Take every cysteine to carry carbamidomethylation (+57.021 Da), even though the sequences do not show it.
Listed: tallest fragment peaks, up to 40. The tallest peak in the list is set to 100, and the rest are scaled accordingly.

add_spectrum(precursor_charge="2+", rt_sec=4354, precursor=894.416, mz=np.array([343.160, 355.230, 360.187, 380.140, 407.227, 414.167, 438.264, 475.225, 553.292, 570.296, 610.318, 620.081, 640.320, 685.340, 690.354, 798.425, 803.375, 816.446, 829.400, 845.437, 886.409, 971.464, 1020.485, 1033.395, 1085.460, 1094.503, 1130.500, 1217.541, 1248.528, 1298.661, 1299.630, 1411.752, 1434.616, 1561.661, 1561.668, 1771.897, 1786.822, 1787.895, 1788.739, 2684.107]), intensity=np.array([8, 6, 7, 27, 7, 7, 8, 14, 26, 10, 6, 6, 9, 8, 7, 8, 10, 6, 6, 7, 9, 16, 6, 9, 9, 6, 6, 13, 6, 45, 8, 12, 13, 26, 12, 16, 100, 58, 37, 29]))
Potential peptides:
1) IIGATDSCGDLMFLM(+15.99)K, probability 0.75
2) IIGATDSCGDLM(+15.99)FLMK, probability 0.15
The doubt is over which residue is modified.
Precursor neutral mass: 1786.817 Da
Peak assignments for the leading candidate: 355.230: b4 | 407.227: y3 | 438.264: b5-18 | 553.292: b6-18 | 640.320: b7-18 | 685.340: y5 | 798.425: y6 | 1130.500: y9 | 1217.541: y10 | 1561.668: y14

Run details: Origin (species): Bos taurus. Sample conditions: strain: Holstein (donor dams); material: pooled embryos; setting: developed in vivo; time: blastocyst. The digestion used trypsin. Mass spectrometer used: timsTOF Pro.